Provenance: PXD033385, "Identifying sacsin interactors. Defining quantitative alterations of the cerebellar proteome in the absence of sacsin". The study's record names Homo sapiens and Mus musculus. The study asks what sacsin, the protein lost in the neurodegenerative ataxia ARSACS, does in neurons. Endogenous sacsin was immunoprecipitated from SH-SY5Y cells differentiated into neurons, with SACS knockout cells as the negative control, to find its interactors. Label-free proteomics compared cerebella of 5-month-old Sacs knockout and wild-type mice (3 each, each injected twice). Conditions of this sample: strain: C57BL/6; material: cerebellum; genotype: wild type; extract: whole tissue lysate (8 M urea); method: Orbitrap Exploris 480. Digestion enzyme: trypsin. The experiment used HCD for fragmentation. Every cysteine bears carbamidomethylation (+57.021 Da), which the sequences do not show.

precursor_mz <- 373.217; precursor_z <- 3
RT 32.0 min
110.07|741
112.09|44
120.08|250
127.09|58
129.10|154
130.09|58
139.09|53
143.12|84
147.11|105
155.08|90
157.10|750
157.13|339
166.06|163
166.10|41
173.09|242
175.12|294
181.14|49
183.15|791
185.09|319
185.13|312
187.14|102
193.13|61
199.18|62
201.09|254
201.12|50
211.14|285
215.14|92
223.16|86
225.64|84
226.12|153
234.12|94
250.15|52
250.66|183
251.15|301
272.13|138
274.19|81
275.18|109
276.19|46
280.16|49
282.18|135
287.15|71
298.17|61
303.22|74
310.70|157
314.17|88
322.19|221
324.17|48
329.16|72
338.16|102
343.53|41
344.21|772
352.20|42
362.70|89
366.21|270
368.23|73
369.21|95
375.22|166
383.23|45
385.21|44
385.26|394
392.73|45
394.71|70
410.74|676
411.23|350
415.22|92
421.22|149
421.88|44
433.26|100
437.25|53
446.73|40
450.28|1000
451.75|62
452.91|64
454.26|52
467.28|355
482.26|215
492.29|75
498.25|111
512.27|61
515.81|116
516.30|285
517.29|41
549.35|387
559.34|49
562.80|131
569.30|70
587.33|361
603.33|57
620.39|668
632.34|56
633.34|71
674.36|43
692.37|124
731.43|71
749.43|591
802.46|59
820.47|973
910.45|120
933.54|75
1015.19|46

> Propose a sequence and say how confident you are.
SPIAEAVFRK
Assignment confidence: secure
Could also be: n/a

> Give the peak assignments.
112.09 immonium R-NH3; 120.08 immonium F; 129.10 y1-H2O; 130.09 y1-NH3; 147.11 y1; 157.10 a2; 157.13 internal IA-CO; 173.09 internal AE-CO; 183.15 internal PI-CO; 185.09 b2; 185.13 internal IA; 201.09 internal AE; 211.14 internal PI; 225.64 y3++; 272.13 internal AEA; 275.18 y4++; 280.16 b3-H2O; 282.18 internal PIA; 298.17 b3; 303.22 y2; 310.70 y5++; 314.17 internal IAE; 344.21 y9+++; 366.21 y6-H2O++; 369.21 b4; 375.22 y6++; 385.21 internal IAEA; 410.74 y7++; 433.26 y3-NH3; 450.28 y3; 467.28 y8++; 482.26 internal PIAEA; 498.25 b5; 515.81 y9++; 549.35 y4; 569.30 b6; 620.39 y5; 731.43 y6-H2O; 749.43 y6; 802.46 y7-H2O; 820.47 y7